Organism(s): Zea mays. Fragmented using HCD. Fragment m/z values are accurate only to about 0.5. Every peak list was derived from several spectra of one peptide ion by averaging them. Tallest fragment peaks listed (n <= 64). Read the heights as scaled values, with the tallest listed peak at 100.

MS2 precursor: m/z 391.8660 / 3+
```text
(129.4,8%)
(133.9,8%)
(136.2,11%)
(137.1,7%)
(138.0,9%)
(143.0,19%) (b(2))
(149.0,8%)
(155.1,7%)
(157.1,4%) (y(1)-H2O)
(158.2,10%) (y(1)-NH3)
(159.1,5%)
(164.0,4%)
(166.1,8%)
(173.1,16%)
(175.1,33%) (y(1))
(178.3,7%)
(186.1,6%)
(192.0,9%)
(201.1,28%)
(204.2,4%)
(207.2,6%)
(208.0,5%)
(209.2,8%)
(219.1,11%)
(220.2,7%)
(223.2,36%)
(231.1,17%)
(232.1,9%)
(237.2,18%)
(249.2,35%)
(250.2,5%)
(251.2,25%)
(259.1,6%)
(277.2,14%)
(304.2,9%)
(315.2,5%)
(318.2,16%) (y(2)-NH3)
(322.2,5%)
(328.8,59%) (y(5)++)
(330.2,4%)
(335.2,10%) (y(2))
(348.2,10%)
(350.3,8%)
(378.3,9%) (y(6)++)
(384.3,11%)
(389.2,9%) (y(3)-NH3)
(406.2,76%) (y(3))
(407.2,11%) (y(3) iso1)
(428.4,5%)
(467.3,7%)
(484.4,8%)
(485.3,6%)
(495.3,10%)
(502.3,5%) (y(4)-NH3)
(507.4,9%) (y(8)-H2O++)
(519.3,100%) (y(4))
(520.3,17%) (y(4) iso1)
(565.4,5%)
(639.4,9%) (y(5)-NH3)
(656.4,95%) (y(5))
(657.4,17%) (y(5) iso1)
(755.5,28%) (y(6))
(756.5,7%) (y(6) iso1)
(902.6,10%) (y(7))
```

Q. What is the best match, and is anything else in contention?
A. AAEFVHIAC(cam)R
Assignment confidence: 0.99

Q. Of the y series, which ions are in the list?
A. y1, y2, y3, y4, y5, y6 and y7.

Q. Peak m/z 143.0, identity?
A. What appears at m/z 143.0 is b(2), namely the first 2 residues (AA), charge 1+.

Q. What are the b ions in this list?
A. b2.

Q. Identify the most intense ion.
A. Ion: y(4). m/z: 519.3. Corresponds to the last 4 residues (IACR), charge 1+.